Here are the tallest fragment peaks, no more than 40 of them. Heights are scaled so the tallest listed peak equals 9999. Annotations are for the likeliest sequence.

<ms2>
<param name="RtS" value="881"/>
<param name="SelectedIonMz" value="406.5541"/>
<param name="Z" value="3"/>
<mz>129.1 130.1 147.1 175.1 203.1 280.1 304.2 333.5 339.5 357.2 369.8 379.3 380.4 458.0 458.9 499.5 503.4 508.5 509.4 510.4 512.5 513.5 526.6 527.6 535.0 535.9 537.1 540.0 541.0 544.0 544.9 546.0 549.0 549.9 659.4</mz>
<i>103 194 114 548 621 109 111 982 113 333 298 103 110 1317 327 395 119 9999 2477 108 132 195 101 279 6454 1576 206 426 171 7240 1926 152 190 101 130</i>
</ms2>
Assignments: 458.0 y8^2, 508.5 y9^2 +T, 544.0 y10^2 +A, 203.1 b2 +MA, 499.5 y9-18^2, 535.0 y10-18^2, 175.1 a2
Candidate sequences:
1. MATVRPGVMQK (confidence 0.99)
Modifications: none
Calculated mass: 1216.6420 Da
Mass error: -1.3 ppm
Intensity explained: 70%
Bonds covered: 3 of 10
Observed mass: 1216.640 Da
Peptide ends: one end was not made by the enzyme
Residues whose order the peaks leave open: V4-K11

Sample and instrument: Proteins were cut into peptides with trypsin. MS/MS on LTQ Orbitrap Elite, fragmentation by CID. The fragment scans are low resolution (about ±0.5 m/z).